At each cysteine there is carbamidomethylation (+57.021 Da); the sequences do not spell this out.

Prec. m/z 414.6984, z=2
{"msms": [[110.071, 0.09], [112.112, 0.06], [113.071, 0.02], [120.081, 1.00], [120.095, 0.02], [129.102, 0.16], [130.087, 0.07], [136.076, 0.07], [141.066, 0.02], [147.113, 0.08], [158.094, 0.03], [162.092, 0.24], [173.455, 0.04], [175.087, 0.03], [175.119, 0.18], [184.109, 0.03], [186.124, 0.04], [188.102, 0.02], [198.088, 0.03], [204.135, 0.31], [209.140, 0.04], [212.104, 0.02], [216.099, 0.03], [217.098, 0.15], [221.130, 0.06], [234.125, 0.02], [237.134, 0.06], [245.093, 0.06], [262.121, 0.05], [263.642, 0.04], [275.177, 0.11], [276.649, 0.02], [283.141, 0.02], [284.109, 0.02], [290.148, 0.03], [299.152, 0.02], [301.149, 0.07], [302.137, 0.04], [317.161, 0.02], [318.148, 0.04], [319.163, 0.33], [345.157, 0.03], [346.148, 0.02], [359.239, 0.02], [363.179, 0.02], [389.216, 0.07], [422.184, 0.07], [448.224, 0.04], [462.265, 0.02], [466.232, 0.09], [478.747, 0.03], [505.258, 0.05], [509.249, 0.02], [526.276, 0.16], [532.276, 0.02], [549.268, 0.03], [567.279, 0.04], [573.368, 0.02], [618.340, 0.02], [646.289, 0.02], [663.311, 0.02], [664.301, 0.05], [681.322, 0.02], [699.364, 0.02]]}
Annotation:
y1 +K: 147.113
y2 +G: 204.135
y3 +N(deam): 319.163
y4 +F: 466.232
y5 +T: 567.279
y6 +N: 681.322
b2 +FN: 262.121
y1-H2O: 129.102
y1-NH3: 130.087
y2-H2O: 186.124
y3-NH3: 302.137
y4-H2O: 448.224
y5-H2O: 549.268
y6-H2O: 663.311
y6-NH3: 664.301
b2-NH3: 245.093
b3-H2O: 345.157
a2: 234.125
int. NT-CO: 188.102
int. NT-H2O: 198.088
int. NT: 216.099
immonium F: 120.081
Candidate peptides:
#1 FNTFN(deam)GK (secure)
Elemental formula: C38H53N9O12 | Monoisotopic mass: 827.3814 Da | Mass error: +1.1 ppm | Share of listed intensity explained: 54% | Protein: MORN repeat protein (HMPREF0397_0213, D5RAH8) | Neutral mass: 827.382 Da | Order taken from the database: none

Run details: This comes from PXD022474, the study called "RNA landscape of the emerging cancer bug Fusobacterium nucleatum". organism=Fusobacterium nucleatum subsp. nucleatum ATCC 23726. Conditions of this sample: strain: ATCC 23726. The digesting enzyme was trypsin. Note that the data were acquired on Orbitrap Fusion with HCD fragmentation.